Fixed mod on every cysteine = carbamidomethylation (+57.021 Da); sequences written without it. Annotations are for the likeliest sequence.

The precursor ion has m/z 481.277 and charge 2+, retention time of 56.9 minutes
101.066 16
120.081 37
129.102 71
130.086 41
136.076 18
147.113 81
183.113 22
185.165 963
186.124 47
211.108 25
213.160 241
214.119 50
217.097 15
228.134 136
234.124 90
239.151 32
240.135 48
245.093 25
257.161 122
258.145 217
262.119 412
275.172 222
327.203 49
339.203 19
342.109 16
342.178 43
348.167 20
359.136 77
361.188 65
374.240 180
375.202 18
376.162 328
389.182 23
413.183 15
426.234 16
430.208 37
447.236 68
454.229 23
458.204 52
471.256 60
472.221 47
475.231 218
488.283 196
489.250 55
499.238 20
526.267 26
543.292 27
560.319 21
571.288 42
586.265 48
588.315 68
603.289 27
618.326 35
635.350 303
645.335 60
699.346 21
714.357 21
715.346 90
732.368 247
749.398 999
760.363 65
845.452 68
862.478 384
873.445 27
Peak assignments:
147.113: y1
275.172: y2
374.240: y3
488.283: y4
635.350: y5
749.398: y6
375.202: y6^2+
862.478: y7
213.160: b2
327.203: b3
588.315: b5
129.102: y1-H2O
130.086: y1-NH3
257.161: y2-H2O
258.145: y2-NH3
471.256: y4-NH3
618.326: y5-NH3
732.368: y6-NH3
845.452: y7-NH3
571.288: b5-NH3
185.165: a2
560.319: a5
186.124: internal NV-CO
214.119: internal NV
228.134: internal LN
234.124: internal NF-CO
262.119: internal NF
342.178: internal NVQ
361.188: internal FNV
376.162: internal NFN
475.231: internal NFNV
489.250: internal LNFN
120.081: imm. F
Peptide call: VLNFNVQK (confidence 0.99)
Modified residues: none
Elemental formula: C44H72N12O12
Monoisotopic mass: 960.5393 Da
Intensity explained: 85%
Bonds covered: 7 of 7
Neutral mass: 960.539 Da
Order not shown by the fragments: none

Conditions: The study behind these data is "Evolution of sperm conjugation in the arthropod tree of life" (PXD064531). Experimental condition: organism: Cuerna striata; material: spermatostyles (pooled from several males); extract: SDS-PAGE gel slice, in-gel tryptic digest; fraction: gel slice 4. Digestion protease: trypsin. Measurements were performed with Orbitrap Fusion Lumos as the instrument.